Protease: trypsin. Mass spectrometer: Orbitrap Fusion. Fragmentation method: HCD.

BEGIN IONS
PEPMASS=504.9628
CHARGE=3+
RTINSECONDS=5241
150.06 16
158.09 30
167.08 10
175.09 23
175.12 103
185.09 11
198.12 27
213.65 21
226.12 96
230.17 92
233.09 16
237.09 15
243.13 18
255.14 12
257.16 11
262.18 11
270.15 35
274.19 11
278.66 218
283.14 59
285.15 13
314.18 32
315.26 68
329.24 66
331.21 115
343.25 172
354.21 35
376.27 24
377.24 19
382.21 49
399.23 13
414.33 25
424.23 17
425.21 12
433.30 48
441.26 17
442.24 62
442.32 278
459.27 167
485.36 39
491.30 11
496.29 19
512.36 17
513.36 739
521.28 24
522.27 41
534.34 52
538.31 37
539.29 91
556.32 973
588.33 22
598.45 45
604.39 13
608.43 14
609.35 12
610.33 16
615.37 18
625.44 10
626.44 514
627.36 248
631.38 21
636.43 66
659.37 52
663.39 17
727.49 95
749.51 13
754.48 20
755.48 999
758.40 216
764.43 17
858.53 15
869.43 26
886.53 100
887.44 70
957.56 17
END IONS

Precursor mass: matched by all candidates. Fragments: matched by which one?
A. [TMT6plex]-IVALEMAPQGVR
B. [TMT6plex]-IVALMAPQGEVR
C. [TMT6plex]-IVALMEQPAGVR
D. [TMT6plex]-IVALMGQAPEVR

Option A, [TMT6plex]-IVALEMAPQGVR.

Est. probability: 0.99
Fragment matches: 158.09 [y1-NH3], 175.12 [y1], 198.12 [internal PQ-CO], 226.12 [internal PQ], 230.17 [whole tag], 243.13 [internal LE], 257.16 [y2-NH3], 270.15 [y5-NH3^2], 274.19 [y2], 278.66 [y5^2], 283.14 [internal PQG], 285.15 [internal QGV], 314.18 [y6^2], 315.26 [a1], 331.21 [y3], 343.25 [b1], 382.21 [internal PQGV], 414.33 [a2], 441.26 [y4-H2O], 442.24 [y4-NH3], 442.32 [b2], 459.27 [y4], 485.36 [a3], 513.36 [b3], 539.29 [y5-NH3], 556.32 [y5], 598.45 [a4], 608.43 [b4-H2O], 610.33 [y6-NH3], 626.44 [b4], 627.36 [y6], 727.49 [a5], 755.48 [b5], 758.40 [y7], 858.53 [a6], 869.43 [y8-H2O], 886.53 [b6], 887.44 [y8], 957.56 [b7]